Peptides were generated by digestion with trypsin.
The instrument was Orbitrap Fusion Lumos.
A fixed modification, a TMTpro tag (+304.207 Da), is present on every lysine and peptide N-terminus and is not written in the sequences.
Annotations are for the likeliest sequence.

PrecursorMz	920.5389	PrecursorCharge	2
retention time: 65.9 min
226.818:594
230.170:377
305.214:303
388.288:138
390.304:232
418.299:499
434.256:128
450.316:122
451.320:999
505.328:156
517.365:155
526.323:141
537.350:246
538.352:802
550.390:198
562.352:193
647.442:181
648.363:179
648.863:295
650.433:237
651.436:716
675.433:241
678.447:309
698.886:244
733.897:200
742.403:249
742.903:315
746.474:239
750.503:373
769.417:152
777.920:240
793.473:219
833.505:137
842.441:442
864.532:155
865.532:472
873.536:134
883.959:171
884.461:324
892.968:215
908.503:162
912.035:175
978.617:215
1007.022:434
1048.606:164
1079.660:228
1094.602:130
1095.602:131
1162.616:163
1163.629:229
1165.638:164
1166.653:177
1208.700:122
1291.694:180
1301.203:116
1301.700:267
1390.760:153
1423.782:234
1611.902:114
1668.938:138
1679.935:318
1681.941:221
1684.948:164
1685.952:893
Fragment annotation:
| m/z | ion |
|---|---|
| 451.32 | y1 |
| 418.30 | b1 |
| 678.45 | y3 |
| 305.21 | intact tag |
| 675.43 | b4 |
| 746.47 | b5 |
| 390.30 | a1 |
| 793.47 | y4 |
| 550.39 | y2 |
| 562.35 | b3 |
| 647.44 | a4 |
| 1165.64 | y8 |
| 908.50 | y5 |
| 505.33 | b2 |
| 833.51 | b6 |
| 1095.60 | y7 isotope |
| 1094.60 | y7 |
Plausible peptides:
  ISGIASVDDQVK [0.99]
PTMs: only the fixed ones
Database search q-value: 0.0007
Precursor neutral mass: 1839.063 Da
Peptide ends: one end was not made by the enzyme
Stretches of unproven order: none